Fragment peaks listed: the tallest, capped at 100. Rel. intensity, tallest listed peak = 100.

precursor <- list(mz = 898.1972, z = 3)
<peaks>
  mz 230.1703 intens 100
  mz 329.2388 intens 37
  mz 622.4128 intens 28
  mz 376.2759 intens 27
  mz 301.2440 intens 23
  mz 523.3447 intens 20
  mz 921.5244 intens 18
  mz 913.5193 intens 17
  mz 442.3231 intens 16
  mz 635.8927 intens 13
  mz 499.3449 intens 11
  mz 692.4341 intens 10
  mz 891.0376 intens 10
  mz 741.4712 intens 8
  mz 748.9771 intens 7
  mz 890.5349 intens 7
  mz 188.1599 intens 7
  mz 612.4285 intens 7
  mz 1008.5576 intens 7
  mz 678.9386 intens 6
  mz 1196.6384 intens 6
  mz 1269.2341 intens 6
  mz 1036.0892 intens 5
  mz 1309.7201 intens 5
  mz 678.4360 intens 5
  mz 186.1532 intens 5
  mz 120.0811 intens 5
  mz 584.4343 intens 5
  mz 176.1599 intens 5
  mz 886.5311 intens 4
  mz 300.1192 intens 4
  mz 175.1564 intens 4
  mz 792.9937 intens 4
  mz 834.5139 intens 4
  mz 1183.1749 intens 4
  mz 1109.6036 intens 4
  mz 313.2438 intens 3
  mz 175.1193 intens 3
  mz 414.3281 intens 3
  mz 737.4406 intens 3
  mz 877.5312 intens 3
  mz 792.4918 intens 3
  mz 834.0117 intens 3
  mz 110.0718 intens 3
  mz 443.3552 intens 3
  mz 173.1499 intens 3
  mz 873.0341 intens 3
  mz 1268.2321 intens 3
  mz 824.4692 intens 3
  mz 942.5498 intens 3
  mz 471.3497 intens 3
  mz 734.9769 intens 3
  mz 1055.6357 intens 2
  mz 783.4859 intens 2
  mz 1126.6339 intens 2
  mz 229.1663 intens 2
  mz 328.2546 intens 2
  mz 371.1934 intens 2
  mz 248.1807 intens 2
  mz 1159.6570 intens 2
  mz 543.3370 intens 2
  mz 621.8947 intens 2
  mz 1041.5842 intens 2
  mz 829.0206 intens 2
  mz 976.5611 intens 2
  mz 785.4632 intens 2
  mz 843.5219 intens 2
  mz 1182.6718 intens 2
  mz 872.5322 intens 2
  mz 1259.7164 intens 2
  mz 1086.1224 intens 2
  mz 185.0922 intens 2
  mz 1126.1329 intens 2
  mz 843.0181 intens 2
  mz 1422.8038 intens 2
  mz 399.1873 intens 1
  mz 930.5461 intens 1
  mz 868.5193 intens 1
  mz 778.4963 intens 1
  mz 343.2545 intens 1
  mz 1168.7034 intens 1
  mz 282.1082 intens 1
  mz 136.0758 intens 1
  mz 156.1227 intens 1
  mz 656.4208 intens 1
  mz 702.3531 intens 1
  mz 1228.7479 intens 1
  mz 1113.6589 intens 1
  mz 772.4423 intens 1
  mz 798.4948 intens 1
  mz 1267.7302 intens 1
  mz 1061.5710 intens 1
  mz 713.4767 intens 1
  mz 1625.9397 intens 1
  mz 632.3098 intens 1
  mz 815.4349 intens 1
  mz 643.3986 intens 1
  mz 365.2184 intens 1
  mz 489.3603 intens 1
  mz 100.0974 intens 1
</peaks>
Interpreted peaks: y1 376.2759, y2 523.3447, y3 622.4128, y4 737.4406, y5 824.4692, y6 921.5244, y7 1008.5576, y8 1109.6036, y9 1196.6384, y10 1309.7201, y11 1422.8038, y12²⁺ 890.5349, y14²⁺ 976.5611, y17²⁺ 1126.1329, y18²⁺ 1182.6718, b1 329.2388, b2 442.3231, b3 499.3449, b4 612.4285, b5 741.4712, b6 798.4948, b7 913.5193, b8²⁺ 635.8927, b9²⁺ 692.4341, b10²⁺ 748.9771, b11²⁺ 792.4918, b12²⁺ 843.0181, b13²⁺ 886.5311, b16²⁺ 1036.0892, b11-H2O²⁺ 783.4859, b12-H2O²⁺ 834.0117, b13-H2O²⁺ 877.5312, a1 301.2440, a2 414.3281, a3 471.3497, a4 584.4343, a5 713.4767, internal SP 185.0922, internal PSD-H2O 282.1082, internal PSD 300.1192, internal PSDV 399.1873, internal GDK[TMT6plex]I 643.3986, immonium F 120.0811, intact tag 230.1703, b11²⁺ 13C 792.9937, b12-H2O²⁺ 13C 834.5139, b12²⁺ 13C 843.5219, y12²⁺ 13C 891.0376, y17²⁺ 13C 1126.6339, y18²⁺ 13C 1183.1749
Candidates, best first:
* [TMT6plex]-VIGLEGDK[TMT6plex]ILSTSPSDVFK[TMT6plex]: very strong, 99%
PTMs: a TMT 6/10/11-plex tag on the N-terminus, a TMT 6/10/11-plex tag on K8 and a TMT 6/10/11-plex tag on K19
Formula: C114[13C]12H209N24[15N]3O36
Calculated mass: 2691.5667 Da
Mass error: +1.1 ppm
Share of listed intensity explained: 80%
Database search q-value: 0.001
Measured neutral mass: 2691.570 Da
Order taken from the database: none

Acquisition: The sample derives from Mus musculus. The sample: strain: C57BL/6 background; material: tibialis anterior muscle; health: mixed: healthy and Duchenne muscular dystrophy models; time: 16 weeks of age; multiplexed genotypes: wild type, mdx, mdx52 (3 mice each); fraction: IEF fraction 49. The proteins underwent trypsin digestion. Spectra were acquired by HCD fragmentation; the instrument was Q Exactive.